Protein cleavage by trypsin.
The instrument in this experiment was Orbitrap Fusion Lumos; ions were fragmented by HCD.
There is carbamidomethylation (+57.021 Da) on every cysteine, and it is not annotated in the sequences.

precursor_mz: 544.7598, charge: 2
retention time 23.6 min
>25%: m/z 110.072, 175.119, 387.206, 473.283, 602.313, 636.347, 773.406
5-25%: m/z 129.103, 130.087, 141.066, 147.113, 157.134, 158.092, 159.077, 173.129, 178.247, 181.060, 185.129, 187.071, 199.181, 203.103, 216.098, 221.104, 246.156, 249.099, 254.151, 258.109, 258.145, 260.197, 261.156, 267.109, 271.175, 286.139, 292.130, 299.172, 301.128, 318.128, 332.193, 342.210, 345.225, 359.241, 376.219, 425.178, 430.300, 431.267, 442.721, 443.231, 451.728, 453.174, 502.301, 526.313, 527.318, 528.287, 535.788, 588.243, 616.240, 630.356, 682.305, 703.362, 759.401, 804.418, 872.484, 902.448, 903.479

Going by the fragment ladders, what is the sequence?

The uncharged mass of the precursor at m/z 544.7598 (2+) is 1087.505 Da.

Starting from water plus a proton (19.018), the y series reads from the C-terminus:
y1 175.119: +156.101 = R
y2 246.156: +71.037 = A
y3 345.225: +99.069 = V
y4 473.283: +128.058 = Q
y5 636.347: +163.064 = Y
y6 773.406: +137.059 = H
y7 902.448: +129.042 = E
From the last y ion to the intact peptide (MH+): 186.06 = maybe W, or A + D, or E + G; order not shown

For the b series, read from the N-terminus and start from a proton (1.007):
b? 187.071: +186.064 = maybe W, or A + D, or E + G; order not shown
b? 453.174: +266.103 = maybe E + H; order not shown
b? 616.240: +163.066 = Y

These singly charged ions give only part of the sequence: [186.064 Da]EHYQVAR.

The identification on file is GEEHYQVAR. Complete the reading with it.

GE weighs 186.064, for the gap of 186.064.
Its calculated mass is 1087.505 Da, and the precursor gives 1087.505.

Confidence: 0.99
Fragment matches: {"imm. H": 110.072, "y1-NH3": 158.092, "a2": 159.077, "y1": 175.119, "b2": 187.071, "y2": 246.156, "int(EH-H2O)": 249.099, "int(EH)": 267.109, "int(YQ)": 292.130, "int(QVA)": 299.172, "int(HY)": 301.128, "y3": 345.225, "y6^2": 387.206, "a4": 425.178, "y7-H2O^2": 442.721, "y7^2": 451.728, "b4": 453.174, "y4": 473.283, "a5": 588.243, "b5": 616.240, "y5": 636.347, "y6": 773.406, "y7": 902.448}